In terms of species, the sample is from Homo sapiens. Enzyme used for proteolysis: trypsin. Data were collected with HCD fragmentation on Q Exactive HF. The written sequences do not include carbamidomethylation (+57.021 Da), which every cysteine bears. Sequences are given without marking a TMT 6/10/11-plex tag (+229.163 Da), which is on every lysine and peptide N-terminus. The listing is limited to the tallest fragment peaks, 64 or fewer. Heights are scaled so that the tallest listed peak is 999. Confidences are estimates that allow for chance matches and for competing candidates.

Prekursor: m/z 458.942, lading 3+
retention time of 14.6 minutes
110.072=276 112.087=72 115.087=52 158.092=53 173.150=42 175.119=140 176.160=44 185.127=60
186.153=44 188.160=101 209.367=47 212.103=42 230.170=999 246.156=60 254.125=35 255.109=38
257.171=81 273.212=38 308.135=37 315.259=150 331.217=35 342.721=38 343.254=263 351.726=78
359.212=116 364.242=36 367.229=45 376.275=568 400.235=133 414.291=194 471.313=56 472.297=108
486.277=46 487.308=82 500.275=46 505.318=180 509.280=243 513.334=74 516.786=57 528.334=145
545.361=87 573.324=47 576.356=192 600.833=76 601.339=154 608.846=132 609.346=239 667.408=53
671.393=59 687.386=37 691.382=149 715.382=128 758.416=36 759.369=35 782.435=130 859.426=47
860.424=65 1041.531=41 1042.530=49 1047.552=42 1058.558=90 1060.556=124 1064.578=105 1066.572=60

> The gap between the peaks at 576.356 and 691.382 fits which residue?
The spacing comes out at 115.026. That corresponds to aspartate (D), residue mass 115.027.

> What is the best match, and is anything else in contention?
IANRDAEK [99%]

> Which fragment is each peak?
230.170 (tag ion) | 376.275 (y(1)) | 343.254 (b(1)) | 414.291 (b(2)) | 576.356 (y(3)) | 505.318 (y(2)) | 315.259 (a(1)) | 691.382 (y(4)) | 528.334 (b(3)) | 400.235 (b(5)++) | 782.435 (b(5)-NH3) | 487.308 (y(2)-H2O) | 112.087 (Imm-R-NH3) | 516.786 (y(7)++) | 667.408 (b(4)-NH3) | 500.275 (b(7)++) | 342.721 (b(4)++)

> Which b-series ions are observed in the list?
b1, b2, b3, b4, b5 and b7.

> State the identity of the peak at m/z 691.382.
m/z 691.382 is identified as y(4), representing the last 4 residues (DAEK), charge 1+.